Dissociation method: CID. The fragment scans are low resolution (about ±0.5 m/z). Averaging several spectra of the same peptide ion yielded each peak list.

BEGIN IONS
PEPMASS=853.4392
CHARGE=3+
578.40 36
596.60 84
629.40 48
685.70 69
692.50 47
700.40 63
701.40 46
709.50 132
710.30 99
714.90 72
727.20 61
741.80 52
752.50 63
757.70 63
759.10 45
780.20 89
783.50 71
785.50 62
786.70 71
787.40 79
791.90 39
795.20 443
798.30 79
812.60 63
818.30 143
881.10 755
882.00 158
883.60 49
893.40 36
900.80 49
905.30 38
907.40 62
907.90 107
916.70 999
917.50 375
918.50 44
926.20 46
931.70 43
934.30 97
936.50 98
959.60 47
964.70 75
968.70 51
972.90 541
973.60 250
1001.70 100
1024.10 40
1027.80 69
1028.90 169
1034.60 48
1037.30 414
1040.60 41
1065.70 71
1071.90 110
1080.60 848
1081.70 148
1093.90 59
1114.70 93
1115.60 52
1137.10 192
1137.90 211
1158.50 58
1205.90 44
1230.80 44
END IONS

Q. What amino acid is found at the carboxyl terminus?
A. Arginine, i.e. R.

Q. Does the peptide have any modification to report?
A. Affirmative: carbamidomethylation on C11.

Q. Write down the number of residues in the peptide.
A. 24 amino acid residues.

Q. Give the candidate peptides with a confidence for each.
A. EGVLSQLATAC[Carbamidomethyl]QADLTLSAGLHFR
Conf.: very strong, 99%

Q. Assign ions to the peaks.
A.
ion	m/z
y5	629.40
y6	700.40
b7-18	709.50
y7	787.40
y14^2+	795.20
y16^2+	881.10
y17^2+	916.70
y18^2+	972.90
y9	1001.70
y19^2+	1037.30
y20^2+	1080.60
y10	1114.70
y10 isotope	1115.60
y21^2+	1137.10

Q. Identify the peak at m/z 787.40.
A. m/z 787.40 is y7: the last 7 residues (SAGLHFR), charge 1+.

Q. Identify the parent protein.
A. Uncharacterized protein C16H5.12c (SPBC16H5.12c, O42947), residues 267 to 290.